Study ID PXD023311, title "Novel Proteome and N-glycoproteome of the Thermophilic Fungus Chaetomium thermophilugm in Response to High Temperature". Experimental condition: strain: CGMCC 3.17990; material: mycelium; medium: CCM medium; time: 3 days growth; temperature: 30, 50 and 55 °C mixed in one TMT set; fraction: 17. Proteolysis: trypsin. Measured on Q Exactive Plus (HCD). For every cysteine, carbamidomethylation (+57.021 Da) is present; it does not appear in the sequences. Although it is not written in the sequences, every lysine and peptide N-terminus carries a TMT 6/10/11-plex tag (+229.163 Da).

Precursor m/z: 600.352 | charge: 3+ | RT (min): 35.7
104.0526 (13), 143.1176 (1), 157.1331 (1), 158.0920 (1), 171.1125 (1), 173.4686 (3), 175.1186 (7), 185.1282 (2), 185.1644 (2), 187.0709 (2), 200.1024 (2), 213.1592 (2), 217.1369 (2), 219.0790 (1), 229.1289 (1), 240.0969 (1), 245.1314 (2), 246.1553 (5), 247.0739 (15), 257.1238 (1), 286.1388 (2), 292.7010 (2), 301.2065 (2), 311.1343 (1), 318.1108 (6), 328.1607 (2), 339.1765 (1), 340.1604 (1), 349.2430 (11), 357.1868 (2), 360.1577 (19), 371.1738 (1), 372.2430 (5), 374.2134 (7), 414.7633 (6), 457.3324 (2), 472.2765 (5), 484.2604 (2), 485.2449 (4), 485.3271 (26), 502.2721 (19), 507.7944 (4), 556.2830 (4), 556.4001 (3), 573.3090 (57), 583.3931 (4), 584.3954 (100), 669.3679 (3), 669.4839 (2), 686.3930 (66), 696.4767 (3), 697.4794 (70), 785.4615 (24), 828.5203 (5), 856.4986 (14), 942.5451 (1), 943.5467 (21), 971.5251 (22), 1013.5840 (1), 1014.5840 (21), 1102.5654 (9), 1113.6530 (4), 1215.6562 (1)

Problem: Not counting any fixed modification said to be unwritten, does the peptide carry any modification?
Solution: The answer is no.

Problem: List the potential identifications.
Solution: AALVIMDAVLAQQAR [0.99]

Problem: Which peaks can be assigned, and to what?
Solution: {"b4": 584.3954, "b5": 697.4794, "y6": 686.3930, "y5": 573.3090, "b3": 485.3271, "y7": 785.4615, "y9": 971.5251, "b7": 943.5467, "b8": 1014.5840, "y4": 502.2721, "int. IMD": 360.1577, "int. MD": 247.0739, "y8": 856.4986, "imm M": 104.0526, "y10": 1102.5654, "y1": 175.1186, "y3": 374.2134, "int. MDA": 318.1108, "y2": 246.1553, "b2": 372.2430, "b6": 828.5203, "b9": 1113.6530, "y5-NH3": 556.2830, "y4-NH3": 485.2449, "y6-NH3": 669.3679, "a4": 556.4001, "y3-NH3": 357.1868, "int. LV-CO": 185.1644, "y4-H2O": 484.2604, "int. AQ": 200.1024, "int. IM": 245.1314, "a5": 669.4839, "int. LV": 213.1592, "int. IM-CO": 217.1369, "int. DAV": 286.1388, "a3": 457.3324, "int. AQQ": 328.1607, "b1": 301.2065, "int. DA": 187.0709, "int. AL": 185.1282, "int. MD-CO": 219.0790, "int. QQ": 257.1238, "y2-NH3": 229.1289, "int. AV-CO": 143.1176, "y11": 1215.6562, "y1-NH3": 158.0920, "int. AL-CO": 157.1331, "int. AV": 171.1125}

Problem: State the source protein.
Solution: Chorismate synthase (CTHT_0015480, G0S202, Chaetomium thermophilum), residues 381 to 395.

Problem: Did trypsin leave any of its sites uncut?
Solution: Count: 0.

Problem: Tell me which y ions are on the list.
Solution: y1, y2, y3, y4, y5, y6, y7, y8, y9, y10 and y11.